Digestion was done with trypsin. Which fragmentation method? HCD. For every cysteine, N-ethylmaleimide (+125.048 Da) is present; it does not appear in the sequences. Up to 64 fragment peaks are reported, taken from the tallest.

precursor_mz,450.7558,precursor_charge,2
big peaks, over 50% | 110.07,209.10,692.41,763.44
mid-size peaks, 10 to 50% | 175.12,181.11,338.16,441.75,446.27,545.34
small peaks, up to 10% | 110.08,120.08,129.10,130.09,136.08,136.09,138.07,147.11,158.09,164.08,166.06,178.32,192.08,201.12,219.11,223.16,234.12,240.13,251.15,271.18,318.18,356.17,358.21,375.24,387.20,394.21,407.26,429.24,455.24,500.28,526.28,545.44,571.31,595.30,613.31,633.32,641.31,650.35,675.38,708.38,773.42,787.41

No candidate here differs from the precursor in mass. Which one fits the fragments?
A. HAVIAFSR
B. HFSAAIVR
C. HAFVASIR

Answer: C

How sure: near certain
Peak identities: 110.07 is H immonium; 120.08 is F immonium; 158.09 is y1-NH3; 175.12 is y1; 181.11 is a2; 201.12 is int SI; 209.10 is b2; 219.11 is int AF; 271.18 is y2-NH3; 318.18 is int AFV; 338.16 is b3-H2O; 356.17 is b3; 358.21 is y3-NH3; 375.24 is y3; 429.24 is y4-NH3; 441.75 is parent-H2O^2+; 446.27 is y4; 455.24 is b4; 526.28 is b5; 545.34 is y5; 595.30 is b6-H2O; 613.31 is b6; 675.38 is y6-NH3; 692.41 is y6; 708.38 is b7-H2O; 763.44 is y7
Probable second peptide in the scan: IHQDFLK/2 at m/z 450.75, with 147.11 is y1; 251.15 is b2; 407.26 is y3; 641.31 is b5; 650.35 is y5; 787.41 is y6